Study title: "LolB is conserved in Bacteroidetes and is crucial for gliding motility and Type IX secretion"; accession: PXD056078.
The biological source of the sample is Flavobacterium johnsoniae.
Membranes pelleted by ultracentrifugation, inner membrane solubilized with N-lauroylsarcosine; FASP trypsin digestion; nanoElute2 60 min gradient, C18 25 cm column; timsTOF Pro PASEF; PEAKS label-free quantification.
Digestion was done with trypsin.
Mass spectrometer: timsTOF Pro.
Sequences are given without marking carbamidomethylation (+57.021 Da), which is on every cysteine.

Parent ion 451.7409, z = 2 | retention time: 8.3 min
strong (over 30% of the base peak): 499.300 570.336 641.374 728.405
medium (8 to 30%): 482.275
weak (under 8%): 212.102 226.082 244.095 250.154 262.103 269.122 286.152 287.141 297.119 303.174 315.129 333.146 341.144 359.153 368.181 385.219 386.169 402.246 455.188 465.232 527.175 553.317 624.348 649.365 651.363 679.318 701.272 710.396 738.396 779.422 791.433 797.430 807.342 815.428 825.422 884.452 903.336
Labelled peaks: b3-H2O (244.095) | y4²⁺ (250.154) | b3 (262.103) | y2-NH3 (286.152) | y2 (303.174) | b4-H2O (315.129) | b4 (333.146) | y3-NH3 (385.219) | b5-H2O (386.169) | y3 (402.246) | y4-NH3 (482.275) | y4 (499.300) | y5-NH3 (553.317) | y5 (570.336) | y6-NH3 (624.348) | y6 (641.374) | y7-H2O (710.396) | y7 (728.405) | y8-H2O (797.430) | y8 (815.428)
ID: SSSAAPVQR (99%)
Chemical formula: C36H63N13O14; Calculated mass: 901.4617 Da; Error: +6.1 ppm; Matched intensity: 86%; Bond coverage: 7 of 8; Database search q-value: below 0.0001; Organism: Flavobacterium johnsoniae; Observed mass: 901.467 Da; Residues whose order the peaks leave open: Q8-R9